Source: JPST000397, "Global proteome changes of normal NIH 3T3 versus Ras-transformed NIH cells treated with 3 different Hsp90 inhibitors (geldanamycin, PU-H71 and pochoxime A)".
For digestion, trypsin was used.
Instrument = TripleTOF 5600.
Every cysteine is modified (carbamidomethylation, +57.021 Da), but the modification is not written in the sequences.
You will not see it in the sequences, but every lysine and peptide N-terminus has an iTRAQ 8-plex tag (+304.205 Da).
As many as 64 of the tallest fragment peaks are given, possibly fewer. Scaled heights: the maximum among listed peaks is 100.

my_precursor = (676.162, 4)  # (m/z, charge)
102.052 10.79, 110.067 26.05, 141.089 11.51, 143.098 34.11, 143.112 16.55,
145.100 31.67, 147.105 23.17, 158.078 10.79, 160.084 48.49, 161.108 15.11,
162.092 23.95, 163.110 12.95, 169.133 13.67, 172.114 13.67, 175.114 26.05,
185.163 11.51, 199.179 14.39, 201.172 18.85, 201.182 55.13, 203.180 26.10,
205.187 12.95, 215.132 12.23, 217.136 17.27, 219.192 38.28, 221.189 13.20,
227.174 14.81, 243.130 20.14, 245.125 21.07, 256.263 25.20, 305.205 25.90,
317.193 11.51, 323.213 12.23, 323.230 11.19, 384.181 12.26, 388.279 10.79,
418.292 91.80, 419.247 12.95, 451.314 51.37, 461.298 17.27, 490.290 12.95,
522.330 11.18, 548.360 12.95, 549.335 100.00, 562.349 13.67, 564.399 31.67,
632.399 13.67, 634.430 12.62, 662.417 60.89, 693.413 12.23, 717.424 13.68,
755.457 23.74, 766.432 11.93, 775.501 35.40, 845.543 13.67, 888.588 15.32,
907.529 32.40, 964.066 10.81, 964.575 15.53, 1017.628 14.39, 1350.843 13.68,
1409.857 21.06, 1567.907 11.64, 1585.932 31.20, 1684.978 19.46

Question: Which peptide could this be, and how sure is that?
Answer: LMLLLEVISGERLPKPER
How sure: 0.99

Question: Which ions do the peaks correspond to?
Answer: 384.181 -> y3-NH3; 418.292 -> b1; 522.330 -> y6++; 549.335 -> b2; 562.349 -> y12+++; 634.430 -> a3; 662.417 -> b3; 693.413 -> y9++; 775.501 -> b4; 888.588 -> b5; 907.529 -> y13++; 964.066 -> y14++; 964.575 -> y14++ M+1; 1017.628 -> b6; 1567.907 -> y11-H2O; 1585.932 -> y11; 1684.978 -> y12

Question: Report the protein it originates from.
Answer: Alpha-actinin-4 (Actn4, P57780), residues 85 to 102.

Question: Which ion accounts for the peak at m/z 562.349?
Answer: m/z 562.349: y12+++, the last 12 residues (VISGERLPKPER), charge 3+.

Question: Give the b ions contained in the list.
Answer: b1, b2, b3, b4, b5 and b6.

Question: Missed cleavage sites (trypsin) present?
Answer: 1 altogether: after R12.